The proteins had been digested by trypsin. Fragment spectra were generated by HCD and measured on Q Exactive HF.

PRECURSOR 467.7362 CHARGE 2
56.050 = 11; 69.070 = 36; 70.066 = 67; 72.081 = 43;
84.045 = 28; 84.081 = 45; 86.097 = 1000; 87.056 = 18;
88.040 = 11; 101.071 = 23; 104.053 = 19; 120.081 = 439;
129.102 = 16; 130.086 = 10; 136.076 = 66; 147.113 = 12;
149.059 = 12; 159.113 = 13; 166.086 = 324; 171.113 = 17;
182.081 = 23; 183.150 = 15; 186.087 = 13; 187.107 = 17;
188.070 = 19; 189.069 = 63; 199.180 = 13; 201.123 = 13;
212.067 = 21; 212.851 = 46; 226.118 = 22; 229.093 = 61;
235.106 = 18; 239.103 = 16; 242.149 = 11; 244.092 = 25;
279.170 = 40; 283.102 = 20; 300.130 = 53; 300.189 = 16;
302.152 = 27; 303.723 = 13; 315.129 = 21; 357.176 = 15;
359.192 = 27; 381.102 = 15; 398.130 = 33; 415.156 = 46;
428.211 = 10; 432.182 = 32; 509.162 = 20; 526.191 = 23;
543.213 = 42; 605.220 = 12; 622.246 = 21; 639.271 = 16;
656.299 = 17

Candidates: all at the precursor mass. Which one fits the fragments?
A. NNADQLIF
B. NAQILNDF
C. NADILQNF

NNADQLIF, option A. Matched b and y ions by option: 7 for A, 2 for B and 2 for C.

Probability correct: 99%
Peak assignments: 86.097: immonium L/I; 120.081: immonium F; 166.086: y1; 229.093: b2; 300.130: b3; 415.156: b4; 543.213: b5; 279.170: y2; 398.130: b4-NH3; 84.045: immonium Q-NH3; 244.092: internal DQ; 101.071: immonium Q; 526.191: b5-NH3; 315.129: internal ADQ; 212.067: b2-NH3; 283.102: b3-NH3; 87.056: a1; 656.299: b6; 639.271: b6-NH3; 357.176: internal DQL; 186.087: internal NA; 242.149: internal QL; 88.040: immonium D; 428.211: internal ADQL